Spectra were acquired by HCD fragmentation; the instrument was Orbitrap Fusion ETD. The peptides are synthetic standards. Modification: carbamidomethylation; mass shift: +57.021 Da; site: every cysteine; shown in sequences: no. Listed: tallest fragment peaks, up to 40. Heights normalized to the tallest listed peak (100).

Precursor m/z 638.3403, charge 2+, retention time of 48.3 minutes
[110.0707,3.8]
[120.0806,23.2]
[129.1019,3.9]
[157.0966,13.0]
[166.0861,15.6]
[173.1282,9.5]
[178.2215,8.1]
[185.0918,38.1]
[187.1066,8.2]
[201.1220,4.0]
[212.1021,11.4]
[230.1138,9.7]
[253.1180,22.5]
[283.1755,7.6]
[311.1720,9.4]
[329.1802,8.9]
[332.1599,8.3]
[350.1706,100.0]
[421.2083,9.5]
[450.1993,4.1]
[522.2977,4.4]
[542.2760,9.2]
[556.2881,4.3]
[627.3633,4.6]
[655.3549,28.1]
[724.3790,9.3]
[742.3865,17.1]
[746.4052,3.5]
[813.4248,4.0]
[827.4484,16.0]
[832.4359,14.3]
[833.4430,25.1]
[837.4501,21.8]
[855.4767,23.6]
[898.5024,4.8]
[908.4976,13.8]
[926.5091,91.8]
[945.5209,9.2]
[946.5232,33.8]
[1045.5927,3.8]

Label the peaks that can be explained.
110.0707: H immonium | 120.0806: F immonium | 157.0966: int. PS-CO | 166.0861: y1 | 173.1282: int. LS-CO | 185.0918: int. PS | 187.1066: b2 | 201.1220: int. LS | 253.1180: y2 | 332.1599: y3-H2O | 350.1706: y3 | 421.2083: y4 | 542.2760: b5 | 627.3633: a6 | 655.3549: b6 | 724.3790: b7-H2O | 742.3865: b7 | 855.4767: b8 | 898.5024: a9 | 908.4976: b9-H2O | 926.5091: b9

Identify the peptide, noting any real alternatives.
VSFAHLSLAPSF
Reliability: 99%

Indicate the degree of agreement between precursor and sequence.
m/z calculated: 638.3402. Resulting error: +0.1 ppm.

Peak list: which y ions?
y1, y2, y3 and y4.